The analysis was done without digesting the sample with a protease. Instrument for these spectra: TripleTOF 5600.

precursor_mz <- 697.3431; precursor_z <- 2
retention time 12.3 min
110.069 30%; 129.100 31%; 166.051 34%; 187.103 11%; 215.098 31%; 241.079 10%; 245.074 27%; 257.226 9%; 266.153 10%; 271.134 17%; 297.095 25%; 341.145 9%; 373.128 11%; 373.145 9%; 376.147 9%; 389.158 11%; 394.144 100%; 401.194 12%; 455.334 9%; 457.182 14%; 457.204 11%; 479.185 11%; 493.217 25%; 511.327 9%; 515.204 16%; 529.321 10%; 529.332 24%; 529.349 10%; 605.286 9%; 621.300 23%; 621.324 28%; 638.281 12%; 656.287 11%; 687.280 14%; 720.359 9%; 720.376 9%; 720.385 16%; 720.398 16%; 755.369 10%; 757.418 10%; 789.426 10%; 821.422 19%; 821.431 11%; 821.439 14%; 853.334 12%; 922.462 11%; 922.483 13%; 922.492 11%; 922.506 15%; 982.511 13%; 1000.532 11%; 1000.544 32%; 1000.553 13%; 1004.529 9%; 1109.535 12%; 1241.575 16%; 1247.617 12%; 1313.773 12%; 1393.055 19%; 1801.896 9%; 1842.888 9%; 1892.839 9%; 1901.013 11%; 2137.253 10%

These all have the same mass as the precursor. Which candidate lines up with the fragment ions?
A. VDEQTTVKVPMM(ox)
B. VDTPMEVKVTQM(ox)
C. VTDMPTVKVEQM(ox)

A
Tally of matched b and y ions: 10 for A, 2 for B and 1 for C.

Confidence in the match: 0.95
Ions assigned:
* 394.144 = y3
* 166.051 = y1
* 215.098 = b2
* 493.217 = y4
* 297.095 = y2
* 621.300 = y5
* 821.422 = y7
* 982.511 = b9-H2O
* 922.483 = y8
* 1000.532 = b9
* 373.128 = int. DEQ
* 656.287 = b6-H2O
* 187.103 = a2
* 757.418 = y7-CH4SO
* 755.369 = b7-H2O
* 720.376 = y6